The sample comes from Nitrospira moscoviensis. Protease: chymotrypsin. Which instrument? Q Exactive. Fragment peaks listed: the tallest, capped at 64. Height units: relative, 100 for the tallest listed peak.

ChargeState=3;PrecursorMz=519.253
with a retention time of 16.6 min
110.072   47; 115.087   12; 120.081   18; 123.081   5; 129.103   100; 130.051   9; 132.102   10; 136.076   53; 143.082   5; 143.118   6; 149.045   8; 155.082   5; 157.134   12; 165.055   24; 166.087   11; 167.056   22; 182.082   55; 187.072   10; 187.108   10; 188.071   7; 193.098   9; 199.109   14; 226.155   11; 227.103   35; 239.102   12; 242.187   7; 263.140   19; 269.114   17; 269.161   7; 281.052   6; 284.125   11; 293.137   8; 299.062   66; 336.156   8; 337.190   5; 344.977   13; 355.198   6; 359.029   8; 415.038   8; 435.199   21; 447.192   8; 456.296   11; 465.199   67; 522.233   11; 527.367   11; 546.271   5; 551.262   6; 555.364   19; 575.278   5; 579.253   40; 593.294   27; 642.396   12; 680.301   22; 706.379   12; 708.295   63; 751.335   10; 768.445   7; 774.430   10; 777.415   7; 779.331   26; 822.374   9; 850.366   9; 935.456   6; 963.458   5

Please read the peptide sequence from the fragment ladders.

The uncharged mass of the precursor at m/z 519.253 (3+) is 1554.737 Da.

y ions in order from the C-terminus, measured from water plus a proton (19.018):
y1 182.082: +163.064 = Y
y2 239.102: +57.020 = G
y4 465.199: +226.097 = a gap, perhaps E + P
y5 593.294: +128.095 = K
y6 706.379: +113.085 = L/I
y7 777.415: +71.036 = A
Going from the last y ion to the whole peptide (MH+): 778.33 = a gap that this step does not resolve

b-ion ladder, read starting at the N-terminus, from a single proton (1.007):
b? 435.199: +434.192 = a gap that this step does not resolve
b? 522.233: +87.034 = S
b? 579.253: +57.020 = G
b? 708.295: +129.042 = E
b? 779.331: +71.036 = A
b? 850.366: +71.035 = A
b? 963.458: +113.092 = L/I

So far the sequence reads (434.192 Da)SGEAALK(226.097 Da)GY, with masses in place of the unread parts. Mass does not tell L from I, so L stands for either.

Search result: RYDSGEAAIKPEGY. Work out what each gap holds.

434.192: RYD, 434.191 by calculation
226.097: PE, 226.095 by calculation
Whole peptide: calculated 1554.731 Da, measured 1554.737.

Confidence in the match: 99%
Explained peaks:
ion	m/z
Imm-Y	136.08
y1	182.08
y2	239.10
internal PEG	284.13
internal KPE-H2O	337.19
internal KPE	355.20
b3	435.20
y4-H2O	447.19
y4	465.20
b4	522.23
a5	551.26
y5-H2O	575.28
b5	579.25
y5	593.29
a6	680.30
y6	706.38
b6	708.30
a7	751.34
y7	777.42
b7	779.33
a8	822.37
b8	850.37
a9	935.46
b9	963.46